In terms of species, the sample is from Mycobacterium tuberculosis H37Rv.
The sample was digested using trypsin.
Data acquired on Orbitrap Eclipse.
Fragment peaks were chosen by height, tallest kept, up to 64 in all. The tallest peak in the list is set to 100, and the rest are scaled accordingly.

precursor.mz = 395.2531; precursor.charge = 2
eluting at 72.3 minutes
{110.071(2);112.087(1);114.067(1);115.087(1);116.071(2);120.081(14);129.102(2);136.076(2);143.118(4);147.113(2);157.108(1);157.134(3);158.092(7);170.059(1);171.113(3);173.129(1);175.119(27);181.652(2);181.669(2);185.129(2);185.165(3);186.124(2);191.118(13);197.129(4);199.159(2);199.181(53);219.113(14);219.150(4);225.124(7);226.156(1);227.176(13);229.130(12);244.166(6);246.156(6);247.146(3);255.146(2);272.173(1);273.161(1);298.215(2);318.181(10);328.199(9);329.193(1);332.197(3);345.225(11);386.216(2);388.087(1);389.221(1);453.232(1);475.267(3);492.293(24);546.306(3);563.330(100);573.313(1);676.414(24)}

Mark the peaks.
175.119: y(1) +R | 246.156: y(2) +A | 345.225: y(3) +V | 492.293: y(4) +F | 563.330: y(5) +A | 676.414: y(6) +L | 227.176: b(2) +LL | 298.215: b(3) +A | 157.108: y(1)-H2O | 158.092: y(1)-NH3 | 229.130: y(2)-NH3 | 328.199: y(3)-NH3 | 475.267: y(4)-NH3 | 546.306: y(5)-NH3 | 199.181: a(2) | 143.118: int. VA-CO | 157.134: int. LA-CO | 171.113: int. VA | 185.129: int. LA | 191.118: int. AF-CO | 219.113: int. AF | 219.150: int. FV-CO | 247.146: int. FV | 318.181: int. AFV | 332.197: int. LAF | 389.221: int. AFVA | 112.087: R-NH3 immonium | 120.081: F immonium

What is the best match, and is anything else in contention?
LLAFVAR
Probability: 0.99
Close rivals: none close